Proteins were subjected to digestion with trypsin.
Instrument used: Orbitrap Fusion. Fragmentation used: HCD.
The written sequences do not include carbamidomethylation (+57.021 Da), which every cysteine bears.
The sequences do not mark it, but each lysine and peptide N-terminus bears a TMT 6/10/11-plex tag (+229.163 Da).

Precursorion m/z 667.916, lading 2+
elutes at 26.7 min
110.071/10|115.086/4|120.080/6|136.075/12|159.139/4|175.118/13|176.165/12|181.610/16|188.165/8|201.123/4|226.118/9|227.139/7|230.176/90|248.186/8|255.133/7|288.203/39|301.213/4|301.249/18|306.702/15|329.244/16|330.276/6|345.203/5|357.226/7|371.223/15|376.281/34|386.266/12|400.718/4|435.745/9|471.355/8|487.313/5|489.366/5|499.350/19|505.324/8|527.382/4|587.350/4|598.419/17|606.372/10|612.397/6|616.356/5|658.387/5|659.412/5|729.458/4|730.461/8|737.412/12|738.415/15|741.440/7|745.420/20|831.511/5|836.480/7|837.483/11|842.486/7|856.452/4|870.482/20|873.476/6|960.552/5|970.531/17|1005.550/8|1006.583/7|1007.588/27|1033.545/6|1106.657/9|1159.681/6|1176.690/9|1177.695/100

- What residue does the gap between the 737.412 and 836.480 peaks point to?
  A gap of 99.068 fits valine (V), residue mass 99.068.

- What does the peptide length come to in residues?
  8 residues in total.

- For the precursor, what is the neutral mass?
  1333.817 Da, where the mass equals 2 times (m/z − 1.00728).

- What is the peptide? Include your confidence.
  VGLVMTEK, very high

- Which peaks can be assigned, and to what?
  301.249 = a1, 329.244 = b1, 376.281 = y1, 386.266 = b2, 471.355 = a3, 487.313 = y2-H2O, 499.350 = b3, 505.324 = y2, 598.419 = b4, 606.372 = y3, 659.412 = p-NH3++, 729.458 = b5, 737.412 = y4, 836.480 = y5, 1006.583 = y7

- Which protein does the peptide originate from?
  Aminomethyltransferase (gcvT, Q8XD32), residues 282 to 289.